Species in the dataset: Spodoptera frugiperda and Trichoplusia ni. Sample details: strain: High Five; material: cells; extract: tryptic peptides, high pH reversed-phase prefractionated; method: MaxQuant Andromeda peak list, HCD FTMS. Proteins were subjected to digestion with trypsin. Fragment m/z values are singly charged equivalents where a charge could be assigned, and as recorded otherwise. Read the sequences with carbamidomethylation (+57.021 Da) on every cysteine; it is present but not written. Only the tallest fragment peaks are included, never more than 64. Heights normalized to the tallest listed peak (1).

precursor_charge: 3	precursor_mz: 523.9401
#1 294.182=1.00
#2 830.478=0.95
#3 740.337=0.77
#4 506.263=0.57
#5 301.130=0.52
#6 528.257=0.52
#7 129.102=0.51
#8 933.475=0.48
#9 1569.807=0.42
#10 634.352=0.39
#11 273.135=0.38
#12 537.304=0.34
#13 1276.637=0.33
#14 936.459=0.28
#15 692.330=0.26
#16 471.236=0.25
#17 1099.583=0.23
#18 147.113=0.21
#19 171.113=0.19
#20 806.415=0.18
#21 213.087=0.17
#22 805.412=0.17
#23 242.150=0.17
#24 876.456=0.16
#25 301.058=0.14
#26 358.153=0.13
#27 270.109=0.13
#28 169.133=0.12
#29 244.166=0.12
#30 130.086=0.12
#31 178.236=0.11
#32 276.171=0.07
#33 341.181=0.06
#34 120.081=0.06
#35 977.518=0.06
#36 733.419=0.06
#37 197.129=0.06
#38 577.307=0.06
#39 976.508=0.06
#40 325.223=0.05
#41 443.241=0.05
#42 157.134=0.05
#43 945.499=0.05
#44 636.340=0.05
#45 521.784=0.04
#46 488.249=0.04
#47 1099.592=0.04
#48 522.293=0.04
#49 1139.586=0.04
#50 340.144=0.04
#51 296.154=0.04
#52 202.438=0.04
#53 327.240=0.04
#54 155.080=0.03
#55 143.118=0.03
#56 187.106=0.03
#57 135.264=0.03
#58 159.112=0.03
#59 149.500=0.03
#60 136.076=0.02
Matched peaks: y1 +K at 147.113; y2 +F at 294.182; y4 +PD at 506.263; y5 +K at 634.352; y6 +V at 733.419; y7 +P at 830.478; y8 +D at 945.499; y9++ +P at 521.784; y10 +G at 1099.583; b2 +HY at 301.130; b3 +G at 358.153; b4 +I at 471.236; b5 +G at 528.257; b7 +PD at 740.337; b9 +PV at 936.459; b12 +KPD at 1276.637; y1-H2O at 129.102; y1-NH3 at 130.086; y2-H2O at 276.171; y4-H2O at 488.249; b3-H2O at 340.144; a2 at 273.135; a4 at 443.241; precursor at 1569.807; internal-GI-CO at 143.118; internal-GP at 155.080; internal-PV-CO at 169.133; internal-GI at 171.113; internal-PV at 197.129; internal-PD at 213.087; internal-GPD at 270.109; internal-PVK at 325.223; internal-KPD at 341.181; internal-PDPVK at 537.304; F immonium at 120.081; Y immonium at 136.076
Proposed peptides:
1. HYGIGPDPVKPDFK, probability 99%
Error: -0.2 ppm
Matched intensity: 79%
Bonds covered: 11 of 13
Protein match: Glycerol-3-phosphate phosphatase-like (LOC113501275, A0A7E5WDB9)
Location: 173-186
Protein's organism: Trichoplusia ni
Observed mass: 1568.798 Da
Stretches of unproven order: H1-Y2, P11-D12